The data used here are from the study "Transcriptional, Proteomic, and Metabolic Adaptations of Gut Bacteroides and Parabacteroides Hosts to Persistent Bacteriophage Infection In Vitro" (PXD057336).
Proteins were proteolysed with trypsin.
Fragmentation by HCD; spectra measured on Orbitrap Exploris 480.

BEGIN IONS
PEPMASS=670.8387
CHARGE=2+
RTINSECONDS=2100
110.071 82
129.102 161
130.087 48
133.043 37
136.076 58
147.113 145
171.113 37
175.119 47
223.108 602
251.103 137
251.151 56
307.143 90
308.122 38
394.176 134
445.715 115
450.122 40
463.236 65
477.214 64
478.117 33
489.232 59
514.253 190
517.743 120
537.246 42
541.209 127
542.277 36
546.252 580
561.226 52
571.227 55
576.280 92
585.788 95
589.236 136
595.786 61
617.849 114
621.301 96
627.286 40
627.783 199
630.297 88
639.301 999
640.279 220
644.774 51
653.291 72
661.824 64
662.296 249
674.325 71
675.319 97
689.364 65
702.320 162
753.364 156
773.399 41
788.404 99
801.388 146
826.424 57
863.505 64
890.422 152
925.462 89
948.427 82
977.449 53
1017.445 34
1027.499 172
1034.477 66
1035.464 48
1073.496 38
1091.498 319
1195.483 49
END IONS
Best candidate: VASSAHIEYHAR, probability 0.90
Share of listed intensity explained: 11%; Backbone bonds with an ion: 7 of 11
Labelled peaks:
110.071 imm. H
136.076 imm. Y
171.113 b2
175.119 y1
463.236 y7^2
542.277 y9^2
585.788 y10^2
621.301 y11^2
661.824 precursor-H2O^2
675.319 y5
788.404 y6
925.462 y7
Probably co-isolated: SYGGSHIVM(+15.99)SC(+57.02)K [z=2] - y1 147.113, b2 251.103, y2 307.143, b3 308.122, y3 394.176, y4 541.209, b6 589.236, y5 640.279, b7 702.320, y6 753.364, b8 801.388, y7 890.422, b9 948.427, y8 977.449, y9 1034.477, y10 1091.498, b11 1195.483